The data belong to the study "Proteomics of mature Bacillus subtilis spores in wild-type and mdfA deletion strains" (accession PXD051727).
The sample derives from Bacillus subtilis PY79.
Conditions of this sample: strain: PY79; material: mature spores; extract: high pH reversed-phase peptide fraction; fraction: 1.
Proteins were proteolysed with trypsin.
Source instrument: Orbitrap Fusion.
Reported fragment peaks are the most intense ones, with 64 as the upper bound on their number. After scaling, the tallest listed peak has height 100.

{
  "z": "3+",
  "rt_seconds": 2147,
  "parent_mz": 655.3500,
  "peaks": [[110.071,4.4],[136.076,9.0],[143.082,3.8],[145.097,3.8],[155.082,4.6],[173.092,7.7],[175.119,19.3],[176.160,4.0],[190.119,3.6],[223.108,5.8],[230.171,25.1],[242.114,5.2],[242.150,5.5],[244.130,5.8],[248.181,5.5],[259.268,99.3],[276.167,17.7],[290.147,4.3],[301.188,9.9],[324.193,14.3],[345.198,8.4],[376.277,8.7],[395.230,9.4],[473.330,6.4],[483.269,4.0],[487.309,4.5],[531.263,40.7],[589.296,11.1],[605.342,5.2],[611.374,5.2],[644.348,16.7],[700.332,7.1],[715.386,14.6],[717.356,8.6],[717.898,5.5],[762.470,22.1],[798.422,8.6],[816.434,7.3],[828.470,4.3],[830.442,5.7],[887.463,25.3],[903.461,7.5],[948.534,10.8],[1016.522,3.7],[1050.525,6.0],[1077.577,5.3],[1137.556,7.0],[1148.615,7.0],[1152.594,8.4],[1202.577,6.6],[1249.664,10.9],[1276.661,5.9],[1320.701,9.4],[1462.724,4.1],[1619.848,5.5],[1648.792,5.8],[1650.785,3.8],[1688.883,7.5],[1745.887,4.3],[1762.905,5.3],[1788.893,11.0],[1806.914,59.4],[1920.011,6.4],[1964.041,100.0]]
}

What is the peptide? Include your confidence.
#1 (tmt)-DADIATAEADK(tmt)ETR (very strong, 99%)

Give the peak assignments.
175.119 -> y1; 230.171 -> cleaved tag; 244.130 -> ATA internal; 276.167 -> y2; 345.198 -> b1; 531.263 -> b3; 644.348 -> b4; 715.386 -> b5; 762.470 -> y4; 798.422 -> b6-H2O; 816.434 -> b6; 887.463 -> b7; 948.534 -> y6; 1016.522 -> b8; 1077.577 -> y7; 1148.615 -> y8; 1202.577 -> b10; 1249.664 -> y9; 1320.701 -> y10; 1619.848 -> y13; 1688.883 -> b12; 1964.041 -> precursor

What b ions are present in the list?
b1, b3, b4, b5, b6, b7, b8, b10 and b12.

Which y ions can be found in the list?
y1, y2, y4, y6, y7, y8, y9, y10 and y13.

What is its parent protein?
Flotillin-like protein FloT (floT, O32076), residues 210 to 223.

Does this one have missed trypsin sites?
The enzyme failed to cut after K11, giving a count of 1.